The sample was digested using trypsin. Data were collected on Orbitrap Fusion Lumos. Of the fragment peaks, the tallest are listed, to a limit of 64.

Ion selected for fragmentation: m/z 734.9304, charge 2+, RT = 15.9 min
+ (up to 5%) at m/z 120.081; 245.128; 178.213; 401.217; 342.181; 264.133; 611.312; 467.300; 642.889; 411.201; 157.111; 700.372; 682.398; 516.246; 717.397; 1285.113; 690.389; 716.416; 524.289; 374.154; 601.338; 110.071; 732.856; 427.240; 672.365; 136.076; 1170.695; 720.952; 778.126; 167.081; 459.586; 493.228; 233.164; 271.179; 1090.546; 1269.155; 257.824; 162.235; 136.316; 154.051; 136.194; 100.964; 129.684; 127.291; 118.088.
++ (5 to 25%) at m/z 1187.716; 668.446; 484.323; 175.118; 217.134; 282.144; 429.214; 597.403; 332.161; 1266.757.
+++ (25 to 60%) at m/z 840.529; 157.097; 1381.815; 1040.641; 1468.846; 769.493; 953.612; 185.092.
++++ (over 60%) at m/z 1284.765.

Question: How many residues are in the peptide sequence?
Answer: Residues: 14.

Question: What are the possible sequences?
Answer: SPPFSLATALPVLR, probability 99%

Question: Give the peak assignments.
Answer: 175.12: y1 | 484.32: y4 | 597.40: y5 | 668.45: y6 | 769.49: y7 | 840.53: y8 | 953.61: y9 | 1040.64: y10 | 1187.72: y11 | 1284.77: y12 | 642.89: y12++ | 1381.82: y13 | 185.09: b2 | 282.14: b3 | 429.21: b4 | 516.25: b5 | 700.37: b7 | 271.18: y2-NH3 | 467.30: y4-NH3 | 1170.70: y11-NH3 | 1266.76: y12-H2O | 682.40: y13-H2O++ | 167.08: b2-H2O | 264.13: b3-H2O | 411.20: b4-H2O | 611.31: b6-H2O | 157.10: a2 | 401.22: a4 | 1468.85: p | 217.13: internal-PF-CO | 245.13: internal-PF | 332.16: internal-PFS | 342.18: internal-PPF | 120.08: immonium F

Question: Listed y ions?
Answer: y1, y4, y5, y6, y7, y8, y9, y10, y11, y12 and y13.

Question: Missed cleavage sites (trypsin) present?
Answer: No.